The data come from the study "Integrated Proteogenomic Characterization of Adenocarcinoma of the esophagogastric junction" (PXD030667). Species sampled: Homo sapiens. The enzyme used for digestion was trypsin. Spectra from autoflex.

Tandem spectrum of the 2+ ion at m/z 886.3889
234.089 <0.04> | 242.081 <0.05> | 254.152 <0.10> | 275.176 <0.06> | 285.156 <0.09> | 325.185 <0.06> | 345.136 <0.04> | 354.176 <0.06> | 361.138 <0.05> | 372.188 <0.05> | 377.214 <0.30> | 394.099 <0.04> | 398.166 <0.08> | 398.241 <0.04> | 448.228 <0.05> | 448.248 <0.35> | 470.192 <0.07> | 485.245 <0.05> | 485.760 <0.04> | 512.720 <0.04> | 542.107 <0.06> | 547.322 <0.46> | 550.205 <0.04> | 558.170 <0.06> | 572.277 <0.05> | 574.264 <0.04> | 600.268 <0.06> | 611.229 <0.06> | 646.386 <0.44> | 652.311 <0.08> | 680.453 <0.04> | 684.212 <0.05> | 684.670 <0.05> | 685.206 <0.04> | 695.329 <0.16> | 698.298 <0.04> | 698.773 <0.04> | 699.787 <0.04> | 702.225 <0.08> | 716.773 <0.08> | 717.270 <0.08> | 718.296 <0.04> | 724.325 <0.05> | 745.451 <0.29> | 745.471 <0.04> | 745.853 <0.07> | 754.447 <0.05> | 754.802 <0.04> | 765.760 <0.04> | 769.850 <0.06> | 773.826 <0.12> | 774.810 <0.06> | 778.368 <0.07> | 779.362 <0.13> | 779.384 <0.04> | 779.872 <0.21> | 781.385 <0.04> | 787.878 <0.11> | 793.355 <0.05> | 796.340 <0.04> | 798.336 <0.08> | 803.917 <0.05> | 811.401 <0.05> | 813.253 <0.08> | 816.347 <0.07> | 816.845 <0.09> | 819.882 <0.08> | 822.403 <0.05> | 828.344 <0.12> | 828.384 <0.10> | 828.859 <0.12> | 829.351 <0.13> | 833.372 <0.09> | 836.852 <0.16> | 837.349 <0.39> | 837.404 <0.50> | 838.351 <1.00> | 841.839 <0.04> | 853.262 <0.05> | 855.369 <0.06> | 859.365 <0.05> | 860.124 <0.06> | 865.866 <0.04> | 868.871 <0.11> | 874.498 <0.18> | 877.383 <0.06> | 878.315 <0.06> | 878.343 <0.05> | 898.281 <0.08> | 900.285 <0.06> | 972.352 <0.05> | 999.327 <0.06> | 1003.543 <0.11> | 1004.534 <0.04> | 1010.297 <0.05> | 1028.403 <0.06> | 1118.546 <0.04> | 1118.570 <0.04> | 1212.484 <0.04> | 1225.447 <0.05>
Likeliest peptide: VQGSDS(ph)DEEVVVATTR [80%] or VQGS(ph)DSDEEVVVATTR [20%]
Organism: Homo sapiens | Precursor neutral mass: 1770.763 Da
Peak annotations under the best match: b3+ 285.156; b4-H2O+ 354.176; b4+ 372.188; y3+ 377.214; y4+ 448.248; b5-NH3+ 470.192; y5+ 547.322; y6+ 646.386; y13-H3PO4++ 695.329; y7+ 745.451; y15-H3PO4++ 787.878; y15-NH3++ 828.344; y15++ 836.852; p-H3PO4++ 837.404; y8+ 874.498; p-H2O++ 877.383; b8+ 898.281; y9+ 1003.543; b9-NH3+ 1010.297; b10-H3PO4+ 1028.403; y10+ 1118.570; b11+ 1225.447